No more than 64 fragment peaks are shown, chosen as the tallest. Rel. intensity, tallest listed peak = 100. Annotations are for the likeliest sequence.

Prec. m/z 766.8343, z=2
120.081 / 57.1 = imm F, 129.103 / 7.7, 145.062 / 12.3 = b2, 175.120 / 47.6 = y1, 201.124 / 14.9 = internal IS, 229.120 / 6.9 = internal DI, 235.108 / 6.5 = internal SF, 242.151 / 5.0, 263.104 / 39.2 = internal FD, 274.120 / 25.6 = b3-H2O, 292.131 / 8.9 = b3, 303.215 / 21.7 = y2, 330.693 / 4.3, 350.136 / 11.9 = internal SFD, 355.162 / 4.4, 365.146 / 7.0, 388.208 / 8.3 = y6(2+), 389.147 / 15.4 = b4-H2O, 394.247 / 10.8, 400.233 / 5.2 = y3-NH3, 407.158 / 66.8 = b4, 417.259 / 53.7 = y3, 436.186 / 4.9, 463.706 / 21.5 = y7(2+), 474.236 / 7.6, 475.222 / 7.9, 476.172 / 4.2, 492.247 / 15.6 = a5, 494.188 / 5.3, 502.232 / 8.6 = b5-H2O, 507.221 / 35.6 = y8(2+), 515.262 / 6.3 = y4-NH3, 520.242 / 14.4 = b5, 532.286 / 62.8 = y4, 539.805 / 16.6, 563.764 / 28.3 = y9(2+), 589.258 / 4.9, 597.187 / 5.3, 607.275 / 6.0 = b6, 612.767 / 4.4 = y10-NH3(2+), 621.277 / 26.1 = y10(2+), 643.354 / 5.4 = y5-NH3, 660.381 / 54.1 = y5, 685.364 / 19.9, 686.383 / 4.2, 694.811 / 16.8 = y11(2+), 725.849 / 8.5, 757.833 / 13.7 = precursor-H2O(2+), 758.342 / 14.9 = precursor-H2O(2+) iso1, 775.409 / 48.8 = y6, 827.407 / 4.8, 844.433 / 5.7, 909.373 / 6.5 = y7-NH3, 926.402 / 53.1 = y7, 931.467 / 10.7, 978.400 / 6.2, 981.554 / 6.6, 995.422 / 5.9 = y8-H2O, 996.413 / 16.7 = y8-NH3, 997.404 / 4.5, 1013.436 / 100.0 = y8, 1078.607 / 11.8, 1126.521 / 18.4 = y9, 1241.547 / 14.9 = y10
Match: GSFDISC(+47.98)DKDNKR (confidence 0.90)
Modified residues: trioxidation on C7; Precursor error: -2.1 ppm; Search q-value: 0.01; Protein's organism: Homo sapiens; Stretches of unproven order: G1-S2

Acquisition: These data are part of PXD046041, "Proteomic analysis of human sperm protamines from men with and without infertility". The biological source of the sample is Homo sapiens. Sample details: material: sperm; extract: acid-extracted protamines, gel bands of protamine 1 and 2. The enzyme used for digestion was trypsin. The mass spectrometer was Orbitrap Fusion Lumos.